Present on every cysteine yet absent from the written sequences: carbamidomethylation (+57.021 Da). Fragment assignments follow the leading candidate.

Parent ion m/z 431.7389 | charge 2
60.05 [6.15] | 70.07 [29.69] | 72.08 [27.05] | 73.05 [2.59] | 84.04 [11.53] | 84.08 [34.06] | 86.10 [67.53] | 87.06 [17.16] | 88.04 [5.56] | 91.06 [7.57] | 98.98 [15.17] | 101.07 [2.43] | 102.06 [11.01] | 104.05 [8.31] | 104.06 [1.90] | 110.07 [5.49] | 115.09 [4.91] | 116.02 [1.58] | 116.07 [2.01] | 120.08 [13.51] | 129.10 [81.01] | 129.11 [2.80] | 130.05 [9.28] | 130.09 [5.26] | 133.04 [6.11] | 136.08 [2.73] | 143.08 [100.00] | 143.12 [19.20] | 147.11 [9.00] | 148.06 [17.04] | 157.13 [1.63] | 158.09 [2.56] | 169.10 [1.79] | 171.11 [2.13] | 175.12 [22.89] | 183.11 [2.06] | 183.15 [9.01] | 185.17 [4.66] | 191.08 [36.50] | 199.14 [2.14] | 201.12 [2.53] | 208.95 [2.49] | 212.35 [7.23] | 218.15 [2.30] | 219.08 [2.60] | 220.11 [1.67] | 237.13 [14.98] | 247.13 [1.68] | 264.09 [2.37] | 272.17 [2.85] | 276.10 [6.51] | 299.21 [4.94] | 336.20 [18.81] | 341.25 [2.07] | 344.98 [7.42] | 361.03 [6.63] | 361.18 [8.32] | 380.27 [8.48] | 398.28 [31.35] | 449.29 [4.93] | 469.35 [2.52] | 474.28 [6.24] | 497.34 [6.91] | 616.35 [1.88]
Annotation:
a1	60.05
V immonium	72.08
E-18 immonium	84.04
K-17 immonium	84.08
L/I immonium	86.10
E immonium	102.06
M immonium	104.05
y1-18	130.05
y1	148.06
a2	191.08
b2	219.08
y2	247.13
b3	276.10
int GLK	299.21
int LKV	341.25
int GLKV	398.28
b6	616.35
Sequence: SMGLKVVE (confidence 80%)
Precursor neutral mass: 861.463 Da

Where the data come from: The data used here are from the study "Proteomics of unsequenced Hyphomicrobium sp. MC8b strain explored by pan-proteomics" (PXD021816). The sample derives from Hyphomicrobium sp. MC8b. Recorded for this sample: strain: MC8b; material: cells; medium: mineral minimal medium; time: exponential phase; genome: PRJEB40967. Enzyme: trypsin. Acquisition was done on Q Exactive HF.